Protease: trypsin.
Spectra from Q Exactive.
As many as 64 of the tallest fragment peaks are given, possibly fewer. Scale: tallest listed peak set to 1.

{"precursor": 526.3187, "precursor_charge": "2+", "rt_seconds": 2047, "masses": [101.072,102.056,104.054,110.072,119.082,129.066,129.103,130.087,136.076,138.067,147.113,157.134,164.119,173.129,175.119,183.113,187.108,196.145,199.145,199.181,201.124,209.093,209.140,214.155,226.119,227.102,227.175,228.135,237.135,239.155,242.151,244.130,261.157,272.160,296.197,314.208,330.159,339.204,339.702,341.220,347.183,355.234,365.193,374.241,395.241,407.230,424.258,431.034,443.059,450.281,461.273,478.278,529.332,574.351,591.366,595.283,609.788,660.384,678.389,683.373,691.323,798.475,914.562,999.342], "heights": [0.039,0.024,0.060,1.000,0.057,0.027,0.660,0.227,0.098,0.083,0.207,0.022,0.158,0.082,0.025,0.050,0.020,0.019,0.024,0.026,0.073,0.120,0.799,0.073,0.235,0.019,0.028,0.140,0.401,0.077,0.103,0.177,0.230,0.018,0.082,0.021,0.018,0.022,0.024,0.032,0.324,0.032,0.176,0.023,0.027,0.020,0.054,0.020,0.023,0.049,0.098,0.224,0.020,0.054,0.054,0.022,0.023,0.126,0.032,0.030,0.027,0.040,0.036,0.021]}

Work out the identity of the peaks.
147.11 → y1 +K
261.16 → y2 +N
374.24 → y3 +L
461.27 → y4 +S
574.35 → y5 +L
914.56 → y8 +VQI
237.14 → b2 +HV
365.19 → b3 +Q
478.28 → b4 +I
591.37 → b5 +L
678.39 → b6 +S
339.70 → b6++
129.10 → y1-H2O
130.09 → y1-NH3
244.13 → y2-NH3
798.48 → y7-NH3
347.18 → b3-H2O
660.38 → b6-H2O
209.14 → a2
450.28 → a4
173.13 → int LS-CO
183.11 → int LS-H2O
199.18 → int IL-CO
201.12 → int LS
214.16 → int QI-CO
227.18 → int IL
228.14 → int VQ
242.15 → int QI
296.20 → int ILS-H2O
314.21 → int ILS
341.22 → int VQI
355.23 → int QIL
101.07 → Q immonium
110.07 → H immonium

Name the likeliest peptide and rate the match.
HVQILSLNK
Estimated confidence: 0.99
Other candidates: -

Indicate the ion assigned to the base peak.
The m/z 110.072 peak is H immonium, meaning the immonium ion of histidine.

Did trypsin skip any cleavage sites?
Count: 0.

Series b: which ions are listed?
b2, b3, b4, b5 and b6.